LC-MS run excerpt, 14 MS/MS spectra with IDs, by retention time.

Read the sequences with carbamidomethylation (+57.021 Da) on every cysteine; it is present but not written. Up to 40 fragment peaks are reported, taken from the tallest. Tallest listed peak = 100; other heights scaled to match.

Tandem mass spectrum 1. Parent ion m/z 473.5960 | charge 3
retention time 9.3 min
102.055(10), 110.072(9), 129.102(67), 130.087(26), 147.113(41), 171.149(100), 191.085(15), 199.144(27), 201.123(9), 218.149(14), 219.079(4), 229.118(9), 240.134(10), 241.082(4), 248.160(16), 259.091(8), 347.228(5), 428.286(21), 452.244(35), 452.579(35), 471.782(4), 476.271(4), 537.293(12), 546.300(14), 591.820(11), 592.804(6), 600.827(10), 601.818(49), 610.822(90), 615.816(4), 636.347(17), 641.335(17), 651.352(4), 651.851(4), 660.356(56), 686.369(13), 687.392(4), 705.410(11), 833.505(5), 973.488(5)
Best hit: VVEEEKTKEVTK - confident, 99%
Protein's organism: Nasonia vitripennis
Residues whose order the peaks leave open: T7-K8
Peak annotations: 102.055 is Imm-E, 129.102 is y1-H2O, 130.087 is y1-NH3, 147.113 is y1, 171.149 is a2, 199.144 is b2, 201.123 is internal VT, 229.118 is internal VE, 241.082 is internal EE-H2O, 248.160 is y2, 259.091 is internal EE, 347.228 is y3, 476.271 is y4, 537.293 is y9-H2O²⁺, 546.300 is y9²⁺, 601.818 is y10-H2O²⁺, 610.822 is y10²⁺, 651.352 is y11-H2O²⁺, 651.851 is y11-H2O²⁺ M+1, 660.356 is y11²⁺, 705.410 is y6, 833.505 is y7

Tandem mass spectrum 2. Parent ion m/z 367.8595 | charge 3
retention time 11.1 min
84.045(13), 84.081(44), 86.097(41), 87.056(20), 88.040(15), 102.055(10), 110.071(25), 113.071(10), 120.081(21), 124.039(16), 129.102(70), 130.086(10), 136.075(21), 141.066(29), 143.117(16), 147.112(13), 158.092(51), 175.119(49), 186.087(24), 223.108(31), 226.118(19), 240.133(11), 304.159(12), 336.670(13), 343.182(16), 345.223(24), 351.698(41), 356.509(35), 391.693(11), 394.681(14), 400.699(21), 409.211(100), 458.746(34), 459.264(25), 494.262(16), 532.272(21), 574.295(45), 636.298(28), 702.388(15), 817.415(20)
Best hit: NAVDKDNGIR - confident, 99%
Protein's organism: Nasonia vitripennis
Residues whose order the peaks leave open: G8-I9
Peak annotations: 84.081 is Imm-K-NH3, 86.097 is Imm-L/I, 87.056 is a1, 88.040 is Imm-D, 158.092 is a2, 175.119 is y1, 186.087 is b2, 343.182 is y6-NH3²⁺, 345.223 is y3, 351.698 is y6²⁺, 400.699 is y7-NH3²⁺, 409.211 is y7²⁺, 458.746 is y8²⁺, 459.264 is y4, 494.262 is y9²⁺, 574.295 is y5, 702.388 is y6, 817.415 is y7

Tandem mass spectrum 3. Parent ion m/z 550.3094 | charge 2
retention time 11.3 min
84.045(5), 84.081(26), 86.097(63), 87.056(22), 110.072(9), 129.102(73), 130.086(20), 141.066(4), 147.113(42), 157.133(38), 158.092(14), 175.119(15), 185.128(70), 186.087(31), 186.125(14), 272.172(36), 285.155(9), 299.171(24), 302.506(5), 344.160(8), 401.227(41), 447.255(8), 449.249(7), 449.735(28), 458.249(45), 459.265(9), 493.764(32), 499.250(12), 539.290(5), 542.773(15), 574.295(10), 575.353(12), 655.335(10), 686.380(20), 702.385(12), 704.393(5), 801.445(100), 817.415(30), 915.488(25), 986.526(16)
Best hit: IANPEKNSVK - confident, 99%
Residues whose order the peaks leave open: N7-V9
Peak annotations: 84.045 is Imm-E-H2O, 84.081 is Imm-K-NH3, 86.097 is Imm-L/I, 87.056 is Imm-N, 129.102 is y1-H2O, 130.086 is y1-NH3, 147.113 is y1, 157.133 is a2, 185.128 is b2, 299.171 is b3, 401.227 is y7²⁺, 447.255 is y4, 449.735 is y8-NH3²⁺, 458.249 is y8²⁺, 493.764 is y9²⁺, 575.353 is y5, 686.380 is y6-H2O, 704.393 is y6, 801.445 is y7, 915.488 is y8, 986.526 is y9
Probably mixed in: NAVDKDNGIR, 2+, precursor 551.29. Ions: 175.119 is y1, 186.087 is b2, 285.155 is b3, 459.265 is y4, 574.295 is y5, 702.385 is y6, 817.415 is y7

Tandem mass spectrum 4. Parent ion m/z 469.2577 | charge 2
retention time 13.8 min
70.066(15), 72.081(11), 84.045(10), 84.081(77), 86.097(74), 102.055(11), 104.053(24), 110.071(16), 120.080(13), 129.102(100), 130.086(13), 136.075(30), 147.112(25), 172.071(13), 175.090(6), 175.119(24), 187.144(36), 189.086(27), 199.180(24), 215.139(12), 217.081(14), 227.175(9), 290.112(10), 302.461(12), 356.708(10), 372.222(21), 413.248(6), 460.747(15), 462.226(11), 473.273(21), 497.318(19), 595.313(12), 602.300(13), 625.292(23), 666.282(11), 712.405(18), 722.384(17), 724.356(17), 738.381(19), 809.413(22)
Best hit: KAIYEASR - confident, 99%
Residues whose order the peaks leave open: E5-S7
Peak annotations: 84.045 is Imm-E-H2O, 84.081 is Imm-K-NH3, 86.097 is Imm-L/I, 102.055 is Imm-E, 136.075 is Imm-Y, 175.119 is y1, 460.747 is precursor-NH3²⁺, 462.226 is y4, 625.292 is y5, 738.381 is y6, 809.413 is y7

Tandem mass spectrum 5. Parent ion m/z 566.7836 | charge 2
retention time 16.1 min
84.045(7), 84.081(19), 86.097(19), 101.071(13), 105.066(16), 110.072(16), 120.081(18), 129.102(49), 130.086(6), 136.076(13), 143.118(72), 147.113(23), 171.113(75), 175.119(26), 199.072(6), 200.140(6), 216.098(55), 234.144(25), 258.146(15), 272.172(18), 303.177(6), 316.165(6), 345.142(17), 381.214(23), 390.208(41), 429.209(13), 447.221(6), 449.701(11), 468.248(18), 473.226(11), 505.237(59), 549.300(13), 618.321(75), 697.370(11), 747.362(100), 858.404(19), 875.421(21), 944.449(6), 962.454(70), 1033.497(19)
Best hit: VASQEIDSQR - confident, 99%
Protein's organism: Nasonia vitripennis
Residues whose order the peaks leave open: none
Peak annotations: 84.045 is Imm-E-H2O, 86.097 is Imm-L/I, 101.071 is Imm-Q, 143.118 is a2, 171.113 is b2, 175.119 is y1, 216.098 is internal SQ, 258.146 is b3, 303.177 is y2, 345.142 is internal SQE, 390.208 is y3, 429.209 is y7-H2O²⁺, 505.237 is y4, 618.321 is y5, 747.362 is y6, 875.421 is y7, 944.449 is y8-H2O, 962.454 is y8, 1033.497 is y9

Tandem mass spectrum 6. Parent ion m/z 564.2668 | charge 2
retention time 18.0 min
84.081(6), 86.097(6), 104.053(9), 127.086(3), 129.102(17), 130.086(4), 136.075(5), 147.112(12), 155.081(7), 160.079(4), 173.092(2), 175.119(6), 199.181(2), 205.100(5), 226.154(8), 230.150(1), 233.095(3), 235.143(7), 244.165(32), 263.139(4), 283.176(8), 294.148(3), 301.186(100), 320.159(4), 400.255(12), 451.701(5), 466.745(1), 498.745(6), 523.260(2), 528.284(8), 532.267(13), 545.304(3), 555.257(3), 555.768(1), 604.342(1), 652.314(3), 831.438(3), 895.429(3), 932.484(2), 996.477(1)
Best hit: MTDKNMLM(+15.99)K - fairly confident, 90%; else MTDKNM(+15.99)LMK - doubtful, 10%
The site of the modification is ambiguous.
Protein's organism: Nasonia vitripennis
Residues whose order the peaks leave open: D3-K4, N5-L7
Peak annotations (first sequence): 84.081 is Imm-K-NH3, 86.097 is Imm-L/I, 104.053 is Imm-M, 129.102 is y1-H2O, 130.086 is y1-NH3, 147.112 is y1, 205.100 is a2, 230.150 is y2-CH4SO, 233.095 is b2, 294.148 is y2, 466.745 is y8-CH4SO²⁺, 498.745 is y8²⁺, 532.267 is precursor-CH4SO²⁺, 555.257 is precursor-H2O²⁺, 652.314 is y5, 831.438 is y7-CH4SO, 895.429 is y7, 932.484 is y8-CH4SO, 996.477 is y8

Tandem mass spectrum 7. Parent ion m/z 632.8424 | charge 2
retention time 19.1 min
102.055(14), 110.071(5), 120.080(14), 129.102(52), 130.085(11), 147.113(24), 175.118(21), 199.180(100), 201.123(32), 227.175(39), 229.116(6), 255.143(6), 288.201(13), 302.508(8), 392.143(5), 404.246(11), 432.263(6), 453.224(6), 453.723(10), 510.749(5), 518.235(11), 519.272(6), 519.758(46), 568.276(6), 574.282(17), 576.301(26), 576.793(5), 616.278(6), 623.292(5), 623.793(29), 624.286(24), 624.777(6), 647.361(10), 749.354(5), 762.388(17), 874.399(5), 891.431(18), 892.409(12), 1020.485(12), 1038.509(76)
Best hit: IIFEDKDKEK - confident, 99%
Protein's organism: Nasonia vitripennis
Residues whose order the peaks leave open: K8-E9
Peak annotations: 102.055 is Imm-E, 120.080 is Imm-F, 129.102 is y1-H2O, 130.085 is y1-NH3, 147.113 is y1, 199.180 is a2, 227.175 is b2, 392.143 is internal FED, 404.246 is y3, 510.749 is y8-H2O²⁺, 519.272 is y4, 519.758 is y8²⁺, 576.301 is y9²⁺, 647.361 is y5, 762.388 is y6, 874.399 is y7-NH3, 891.431 is y7, 1020.485 is y8-H2O, 1038.509 is y8

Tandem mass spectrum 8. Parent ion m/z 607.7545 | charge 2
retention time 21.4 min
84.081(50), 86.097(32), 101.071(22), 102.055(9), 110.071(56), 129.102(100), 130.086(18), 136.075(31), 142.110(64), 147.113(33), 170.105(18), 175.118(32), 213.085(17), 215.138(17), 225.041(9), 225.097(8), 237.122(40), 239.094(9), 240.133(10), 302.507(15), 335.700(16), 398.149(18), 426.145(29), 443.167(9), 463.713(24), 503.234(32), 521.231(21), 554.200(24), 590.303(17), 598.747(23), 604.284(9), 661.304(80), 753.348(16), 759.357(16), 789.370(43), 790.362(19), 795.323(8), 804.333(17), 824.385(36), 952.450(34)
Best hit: (+42.01)-MDHQGTPCAR - confident, 99%
Protein's organism: Nasonia vitripennis
Residues whose order the peaks leave open: P7-A9
Peak annotations: 101.071 is Imm-Q, 110.071 is Imm-H, 175.118 is y1, 398.149 is a3, 426.145 is b3, 463.713 is y8²⁺, 503.234 is y4, 521.231 is y9²⁺, 554.200 is b4, 598.747 is precursor-H2O²⁺, 604.284 is y5, 661.304 is y6, 789.370 is y7

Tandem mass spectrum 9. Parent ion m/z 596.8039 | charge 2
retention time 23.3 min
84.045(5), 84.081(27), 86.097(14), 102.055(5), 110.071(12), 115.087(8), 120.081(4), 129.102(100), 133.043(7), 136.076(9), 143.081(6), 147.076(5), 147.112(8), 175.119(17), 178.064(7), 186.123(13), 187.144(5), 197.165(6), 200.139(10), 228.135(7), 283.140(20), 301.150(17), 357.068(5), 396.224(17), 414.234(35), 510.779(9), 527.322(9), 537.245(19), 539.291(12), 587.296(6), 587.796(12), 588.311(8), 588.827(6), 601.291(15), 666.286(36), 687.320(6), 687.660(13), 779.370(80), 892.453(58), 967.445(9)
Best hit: DGKLLETCTR - confident, 99%
Protein's organism: Nasonia vitripennis
Residues whose order the peaks leave open: T7-T9
Peak annotations: 84.045 is Imm-E-H2O, 84.081 is Imm-K-NH3, 86.097 is Imm-L/I, 102.055 is Imm-E, 133.043 is Imm-C(cam), 175.119 is y1, 186.123 is internal GK, 283.140 is b3-H2O, 301.150 is b3, 396.224 is b4-H2O, 414.234 is b4, 510.779 is y8²⁺, 527.322 is b5, 537.245 is y4, 539.291 is y9²⁺, 587.796 is precursor-H2O²⁺, 666.286 is y5, 779.370 is y6, 892.453 is y7

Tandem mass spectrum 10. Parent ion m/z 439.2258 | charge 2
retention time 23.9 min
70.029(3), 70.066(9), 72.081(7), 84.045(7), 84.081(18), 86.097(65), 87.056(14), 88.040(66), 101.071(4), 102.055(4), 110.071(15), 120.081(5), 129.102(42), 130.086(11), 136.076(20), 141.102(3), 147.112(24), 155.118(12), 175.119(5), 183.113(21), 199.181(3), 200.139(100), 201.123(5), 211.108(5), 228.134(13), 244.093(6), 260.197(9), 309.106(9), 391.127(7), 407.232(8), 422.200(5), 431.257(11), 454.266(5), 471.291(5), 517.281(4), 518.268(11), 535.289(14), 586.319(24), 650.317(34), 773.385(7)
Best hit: NLDQM(+15.99)LK - confident, 99%
Residues whose order the peaks leave open: N1-L2
Peak annotations: 84.045 is Imm-Q-NH3, 84.081 is Imm-K-NH3, 86.097 is Imm-L/I, 87.056 is a1, 88.040 is Imm-D, 101.071 is Imm-Q, 129.102 is y1-H2O, 130.086 is y1-NH3, 147.112 is y1, 200.139 is a2, 211.108 is b2-NH3, 228.134 is b2, 244.093 is internal DQ, 260.197 is y2, 391.127 is internal DQM(+15.99), 407.232 is y3, 471.291 is y4-CH4SO, 517.281 is y4-H2O, 518.268 is y4-NH3, 535.289 is y4, 586.319 is y5-CH4SO, 650.317 is y5

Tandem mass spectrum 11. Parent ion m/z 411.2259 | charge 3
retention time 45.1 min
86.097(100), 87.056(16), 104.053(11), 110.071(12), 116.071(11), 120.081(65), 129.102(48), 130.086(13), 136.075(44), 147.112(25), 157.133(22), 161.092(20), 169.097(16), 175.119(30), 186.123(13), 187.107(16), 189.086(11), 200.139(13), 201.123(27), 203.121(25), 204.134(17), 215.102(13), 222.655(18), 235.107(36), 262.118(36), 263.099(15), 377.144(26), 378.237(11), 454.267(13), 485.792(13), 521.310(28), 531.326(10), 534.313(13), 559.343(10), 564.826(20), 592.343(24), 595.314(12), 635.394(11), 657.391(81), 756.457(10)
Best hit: VDFNVPLKDGK - confident, 99%
Protein's organism: Nasonia vitripennis
Residues whose order the peaks leave open: V1-D2, F3-N4, P6-D9
Peak annotations: 86.097 is Imm-L/I, 87.056 is Imm-N, 120.081 is Imm-F, 129.102 is y1-H2O, 130.086 is y1-NH3, 147.112 is y1, 186.123 is y2-H2O, 187.107 is a2, 204.134 is y2, 215.102 is b2, 377.144 is internal DFN, 454.267 is internal PLKD, 657.391 is y6, 756.457 is y7

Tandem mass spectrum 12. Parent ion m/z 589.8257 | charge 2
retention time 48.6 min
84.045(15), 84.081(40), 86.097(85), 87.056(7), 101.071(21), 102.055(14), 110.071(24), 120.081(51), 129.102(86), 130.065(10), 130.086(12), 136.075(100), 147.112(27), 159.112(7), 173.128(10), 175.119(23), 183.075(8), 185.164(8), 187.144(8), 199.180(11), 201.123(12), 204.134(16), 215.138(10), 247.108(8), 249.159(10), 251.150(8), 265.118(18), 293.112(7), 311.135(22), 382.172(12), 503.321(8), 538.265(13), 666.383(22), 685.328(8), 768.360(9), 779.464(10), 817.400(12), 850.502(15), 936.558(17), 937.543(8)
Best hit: EAQALYTAALK - confident, 99%
Residues whose order the peaks leave open: E1-Q3, T7-L10
Peak annotations: 84.045 is Imm-E-H2O, 84.081 is Imm-K-NH3, 86.097 is Imm-L/I, 101.071 is Imm-Q, 102.055 is a1, 129.102 is y1-H2O, 130.086 is y1-NH3, 136.075 is Imm-Y, 147.112 is y1, 183.075 is b2-H2O, 247.108 is internal YT-H2O, 265.118 is internal YT, 311.135 is b3-H2O, 382.172 is b4-H2O, 503.321 is y5, 666.383 is y6, 779.464 is y7, 850.502 is y8

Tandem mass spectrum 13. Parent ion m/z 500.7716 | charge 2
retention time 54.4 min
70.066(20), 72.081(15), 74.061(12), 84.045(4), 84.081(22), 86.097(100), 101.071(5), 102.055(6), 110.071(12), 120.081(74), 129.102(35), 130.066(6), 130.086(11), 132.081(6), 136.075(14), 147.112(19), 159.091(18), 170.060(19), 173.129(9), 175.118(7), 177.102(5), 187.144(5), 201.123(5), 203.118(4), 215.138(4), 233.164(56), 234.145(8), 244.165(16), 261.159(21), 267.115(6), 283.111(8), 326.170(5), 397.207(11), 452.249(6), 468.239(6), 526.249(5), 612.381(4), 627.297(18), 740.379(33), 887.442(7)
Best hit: LFLTEYSK - confident, 99%
Protein's organism: Nasonia vitripennis
Residues whose order the peaks leave open: none
Peak annotations: 74.061 is Imm-T, 84.045 is Imm-E-H2O, 84.081 is Imm-K-NH3, 86.097 is Imm-L/I, 102.055 is Imm-E, 120.081 is Imm-F, 129.102 is y1-H2O, 130.086 is y1-NH3, 136.075 is Imm-Y, 147.112 is y1, 187.144 is internal LT-CO, 215.138 is internal LT, 233.164 is a2, 234.145 is y2, 261.159 is b2, 397.207 is y3, 526.249 is y4, 627.297 is y5, 740.379 is y6, 887.442 is y7

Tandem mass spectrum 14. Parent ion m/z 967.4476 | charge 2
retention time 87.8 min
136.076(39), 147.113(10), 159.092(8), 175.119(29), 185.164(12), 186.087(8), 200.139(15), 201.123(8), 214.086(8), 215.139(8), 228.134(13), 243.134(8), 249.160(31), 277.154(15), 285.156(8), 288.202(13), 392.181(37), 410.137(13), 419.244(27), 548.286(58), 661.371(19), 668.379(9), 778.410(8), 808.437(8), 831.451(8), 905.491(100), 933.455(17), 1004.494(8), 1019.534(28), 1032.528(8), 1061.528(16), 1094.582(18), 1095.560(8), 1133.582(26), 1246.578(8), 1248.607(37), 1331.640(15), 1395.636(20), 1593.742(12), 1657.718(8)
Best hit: LYDFM(+15.99)DNNPFIEMLR - confident, 99%
Protein's organism: Nasonia vitripennis
Residues whose order the peaks leave open: L1-Y2
Peak annotations: 136.076 is Imm-Y, 175.119 is y1, 215.139 is internal IE-CO, 243.134 is internal IE, 249.160 is a2, 277.154 is b2, 288.202 is y2, 392.181 is b3, 410.137 is internal DFM(+15.99), 419.244 is y3, 548.286 is y4, 661.371 is y5, 808.437 is y6, 905.491 is y7, 1019.534 is y8, 1133.582 is y9, 1248.607 is y10, 1331.640 is y11-CH4SO, 1395.636 is y11, 1593.742 is y13-CH4SO, 1657.718 is y13

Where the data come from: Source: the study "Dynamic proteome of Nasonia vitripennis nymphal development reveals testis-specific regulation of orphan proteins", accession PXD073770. Derived from Nasonia vitripennis. Proteolysis: trypsin. Spectra were acquired on Q Exactive HF.